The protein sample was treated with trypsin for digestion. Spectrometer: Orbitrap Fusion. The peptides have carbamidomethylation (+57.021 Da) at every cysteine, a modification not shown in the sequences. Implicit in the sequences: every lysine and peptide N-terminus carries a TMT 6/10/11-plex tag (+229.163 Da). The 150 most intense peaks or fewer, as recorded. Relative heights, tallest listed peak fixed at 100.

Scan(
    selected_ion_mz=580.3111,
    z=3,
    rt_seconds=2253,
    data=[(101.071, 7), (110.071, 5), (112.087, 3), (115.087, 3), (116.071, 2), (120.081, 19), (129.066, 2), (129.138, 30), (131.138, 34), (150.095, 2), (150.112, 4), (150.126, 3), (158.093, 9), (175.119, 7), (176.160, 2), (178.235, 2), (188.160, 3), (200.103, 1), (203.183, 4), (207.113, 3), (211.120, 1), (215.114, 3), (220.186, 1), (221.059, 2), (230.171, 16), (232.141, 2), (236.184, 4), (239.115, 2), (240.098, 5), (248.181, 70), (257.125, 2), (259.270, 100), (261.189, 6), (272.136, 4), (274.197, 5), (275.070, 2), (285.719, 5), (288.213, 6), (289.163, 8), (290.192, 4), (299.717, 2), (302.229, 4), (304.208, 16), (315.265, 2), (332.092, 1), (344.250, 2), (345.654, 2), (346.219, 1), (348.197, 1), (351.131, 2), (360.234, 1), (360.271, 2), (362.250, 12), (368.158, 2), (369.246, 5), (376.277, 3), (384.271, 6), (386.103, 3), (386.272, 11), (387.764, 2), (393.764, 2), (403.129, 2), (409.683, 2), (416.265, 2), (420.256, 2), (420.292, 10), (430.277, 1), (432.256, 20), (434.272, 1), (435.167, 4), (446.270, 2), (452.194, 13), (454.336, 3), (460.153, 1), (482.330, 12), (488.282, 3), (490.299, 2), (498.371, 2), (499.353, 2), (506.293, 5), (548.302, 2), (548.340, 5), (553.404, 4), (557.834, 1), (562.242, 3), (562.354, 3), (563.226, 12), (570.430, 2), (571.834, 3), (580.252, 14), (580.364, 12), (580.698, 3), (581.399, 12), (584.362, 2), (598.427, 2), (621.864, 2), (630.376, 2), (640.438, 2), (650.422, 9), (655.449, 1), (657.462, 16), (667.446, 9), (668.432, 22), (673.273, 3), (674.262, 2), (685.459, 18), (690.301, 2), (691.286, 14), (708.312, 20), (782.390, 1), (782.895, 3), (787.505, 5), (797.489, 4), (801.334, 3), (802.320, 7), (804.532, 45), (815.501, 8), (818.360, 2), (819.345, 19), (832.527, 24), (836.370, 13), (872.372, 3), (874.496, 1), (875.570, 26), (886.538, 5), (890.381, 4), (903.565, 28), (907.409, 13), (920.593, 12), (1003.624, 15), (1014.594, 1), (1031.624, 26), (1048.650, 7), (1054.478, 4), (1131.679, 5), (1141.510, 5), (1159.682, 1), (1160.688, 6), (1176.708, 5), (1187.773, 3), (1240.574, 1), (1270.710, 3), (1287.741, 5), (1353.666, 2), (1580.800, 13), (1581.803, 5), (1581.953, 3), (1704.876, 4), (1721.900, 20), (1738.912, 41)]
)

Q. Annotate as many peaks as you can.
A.
m/z 175.119: y1 +R
m/z 232.141: y2 +G
m/z 289.163: y3 +G
m/z 452.194: y4 +M[Dioxidation]
m/z 708.312: y6 +QQ
m/z 836.370: y7 +Q
m/z 907.409: y8 +A
m/z 1054.478: y9 +F
m/z 1141.510: y10 +S
m/z 1240.574: y11 +V
m/z 1353.666: y12 +L
m/z 386.272: b1 +R
m/z 499.353: b2 +L
m/z 598.427: b3 +V
m/z 299.717: b3(2+)
m/z 685.459: b4 +S
m/z 832.527: b5 +F
m/z 903.565: b6 +A
m/z 1031.624: b7 +Q
m/z 1159.682: b8 +Q
m/z 1287.741: b9 +Q
m/z 158.093: y1-NH3
m/z 215.114: y2-NH3
m/z 272.136: y3-NH3
m/z 435.167: y4-NH3
m/z 563.226: y5-NH3
m/z 691.286: y6-NH3
m/z 819.345: y7-NH3
m/z 890.381: y8-NH3
m/z 482.330: b2-NH3
m/z 667.446: b4-H2O
m/z 668.432: b4-NH3
m/z 815.501: b5-NH3
m/z 886.538: b6-NH3
m/z 1014.594: b7-NH3
m/z 571.834: b8-NH3(2+)
m/z 1270.710: b9-NH3
m/z 570.430: a3
m/z 657.462: a4
m/z 804.532: a5
m/z 875.570: a6
m/z 1003.624: a7
m/z 101.071: immonium Q
m/z 112.087: immonium R-NH3
m/z 120.081: immonium F
m/z 230.171: intact tag
m/z 129.138: reporter
m/z 131.138: reporter

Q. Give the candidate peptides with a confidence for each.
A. RLVSFAQQQM[Dioxidation]GGR
Confidence in the match: 90%
Close rivals: none close

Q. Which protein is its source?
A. Small, acid-soluble spore protein B (sspB, P04832), residues 53 to 65.

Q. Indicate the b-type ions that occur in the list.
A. b1, b2, b3, b4, b5, b6, b7, b8 and b9.

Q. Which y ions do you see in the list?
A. y1, y2, y3, y4, y6, y7, y8, y9, y10, y11 and y12.